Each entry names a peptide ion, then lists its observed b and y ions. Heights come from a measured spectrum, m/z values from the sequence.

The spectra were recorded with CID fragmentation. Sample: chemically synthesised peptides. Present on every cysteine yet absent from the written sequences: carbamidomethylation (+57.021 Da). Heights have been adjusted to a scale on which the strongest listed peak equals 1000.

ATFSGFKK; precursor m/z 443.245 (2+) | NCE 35
	713.40,"1000" <y6>
	357.20,"768" <y6(2+)>
	566.33,"638" <y5>
	407.73,"536" <y7(2+)>
	479.30,"290" <y4>
	173.09,"203" <b2>
	147.11,"72" <y1>
	407.19,"43" <b4>
	422.28,"43" <y3>
	611.28,"43" <b6>
	739.38,"43" <b7>
	814.45,"43" <y7>
	275.21,"29" <y2>
	320.16,"14" <b3>

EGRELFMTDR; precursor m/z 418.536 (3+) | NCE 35
	522.23,"1000" <y4>
	391.19,"951" <y3>
	261.62,"488" <y4(2+)>
	335.15,"317" <y5(2+)>
	366.69,"195" <b6(2+)>
	290.15,"122" <y2>
	669.30,"98" <y5>
	432.21,"73" <b7(2+)>
	585.30,"73" <b5>
	175.12,"49" <y1>
	196.10,"49" <y3(2+)>
	540.24,"49" <b9(2+)>
	732.37,"49" <b6>
	293.15,"24" <b5(2+)>
	562.78,"24" <y9(2+)>

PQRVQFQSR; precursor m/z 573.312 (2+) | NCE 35
	764.40,"1000" <y6>
	537.28,"800" <y4>
	524.79,"600" <y8(2+)>
	609.35,"400" <b5>
	884.47,"400" <b7>
	971.51,"400" <b8>
	665.34,"350" <y5>
	382.22,"300" <b3>
	756.42,"300" <b6>
	175.12,"250" <y1>
	226.12,"250" <b2>
	460.76,"250" <y7(2+)>
	481.29,"250" <b4>
	442.74,"200" <b7(2+)>
	262.15,"150" <y2>
	390.21,"150" <y3>
	486.26,"100" <b8(2+)>
	920.51,"50" <y7>

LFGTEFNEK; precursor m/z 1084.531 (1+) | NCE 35
	824.38,"1000" <y7>
	537.27,"690" <y4>
	938.43,"400" <b8>
	390.20,"260" <y3>
	971.45,"230" <y8>
	666.31,"220" <y5>
	767.36,"190" <y6>
	809.38,"150" <b7>
	548.27,"80" <b5>
	695.34,"70" <b6>
	419.23,"20" <b4>

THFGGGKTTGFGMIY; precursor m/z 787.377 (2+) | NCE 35
	696.84,"1000" <b14(2+)>
	640.30,"370" <b13(2+)>
	1335.64,"320" <y13>
	687.32,"220" <y6>
	1188.57,"160" <y12>
	1091.53,"100" <b11>
	1279.59,"100" <b13>
	386.18,"90" <b3>
	1131.55,"70" <y11>
	239.11,"60" <b2>
	736.85,"60" <y14(2+)>
	685.34,"50" <b7>
	887.44,"50" <b9>
	944.46,"40" <b10>
	295.17,"30" <y2>
	557.25,"30" <b6>
	574.78,"30" <b12(2+)>
	668.32,"30" <y13(2+)>
	1148.55,"30" <b12>
	443.20,"20" <b4>
	500.23,"20" <b5>
	594.79,"20" <y12(2+)>
	630.30,"20" <y5>
	889.41,"20" <y8>
	1017.51,"20" <y9>
	1074.53,"20" <y10>
	509.26,"10" <y9(2+)>
	546.27,"10" <b11(2+)>

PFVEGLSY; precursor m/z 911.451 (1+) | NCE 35
	643.34,"1000" <b6>
	730.38,"670" <b7>
	473.24,"400" <b4>
	530.26,"210" <b5>
	568.26,"150" <y5>
	344.20,"140" <b3>
	667.33,"110" <y6>
	269.11,"20" <y2>
	439.22,"20" <y4>
	814.40,"10" <y7>

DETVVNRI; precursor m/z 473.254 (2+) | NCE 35
	501.31,"1000" <y4>
	701.43,"450" <y6>
	407.71,"350" <b7(2+)>
	445.19,"350" <b4>
	402.25,"270" <y3>
	600.38,"260" <y5>
	245.08,"250" <b2>
	346.12,"180" <b3>
	544.26,"160" <b5>
	814.41,"140" <b7>
	351.22,"60" <y6(2+)>
	288.20,"30" <y2>
	658.30,"20" <b6>
	415.74,"10" <y7(2+)>

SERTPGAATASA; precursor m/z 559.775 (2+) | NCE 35
	515.25,"1000" <b11(2+)>
	471.74,"450" <b10(2+)>
	516.26,"390" <y11(2+)>
	942.46,"210" <b10>
	474.23,"160" <b4>
	770.38,"150" <b8>
	645.32,"130" <y8>
	871.43,"130" <b9>
	699.34,"110" <b7>
	436.22,"90" <b9(2+)>
	548.27,"60" <y7>
	177.09,"50" <y2>
	420.21,"50" <y5>
	248.12,"40" <y3>
	349.17,"40" <y4>
	746.37,"40" <y9>
	902.47,"30" <y10>
	373.18,"20" <b3>
	385.69,"20" <b8(2+)>
	491.25,"20" <y6>
	628.30,"20" <b6>
	451.74,"10" <y10(2+)>

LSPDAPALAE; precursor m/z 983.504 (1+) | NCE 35
	783.39,"1000" <y8>
	836.45,"640" <b9>
	765.41,"540" <b8>
	500.27,"460" <y5>
	571.31,"110" <y6>
	652.33,"90" <b7>
	581.29,"20" <b6>
	870.42,"20" <y9>
	484.24,"10" <b5>

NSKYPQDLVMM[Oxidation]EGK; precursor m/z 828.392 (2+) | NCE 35
	1163.54,"1000" <y10>
	493.24,"390" <b4>
	1326.61,"280" <y11>
	727.85,"230" <y12(2+)>
	611.25,"100" <y5>
	330.18,"80" <b3>
	710.32,"80" <y6>
	771.37,"80" <y13(2+)>
	663.81,"60" <y11(2+)>
	1045.53,"60" <b9>
	480.21,"50" <y4>
	938.43,"50" <y8>
	582.28,"40" <y10(2+)>
	718.35,"40" <b6>
	755.34,"40" <b13(2+)>
	662.31,"30" <b11(2+)>
	726.83,"30" <b12(2+)>
	946.46,"30" <b8>
	1176.57,"30" <b10>
	1452.65,"30" <b12>
	1454.70,"30" <y12>
	333.18,"20" <y3>
	473.74,"20" <b8(2+)>
	590.29,"20" <b5>
	823.41,"20" <y7>
	1066.49,"20" <y9>
	1323.61,"20" <b11>
	1509.67,"20" <b13>
	412.21,"10" <y7(2+)>
	523.27,"10" <b9(2+)>
	588.79,"10" <b10(2+)>

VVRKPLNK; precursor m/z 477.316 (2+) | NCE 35
	693.48,"1000" <b6>
	807.52,"667" <b7>
	355.25,"444" <b3>
	471.29,"444" <y4>
	483.34,"444" <b4>
	755.49,"444" <y6>
	261.16,"333" <y2>
	347.24,"333" <b6(2+)>
	404.26,"333" <b7(2+)>
	427.78,"333" <y7(2+)>
	580.39,"222" <b5>
	599.39,"222" <y5>
	147.11,"111" <y1>
	199.14,"111" <b2>
	378.25,"111" <y6(2+)>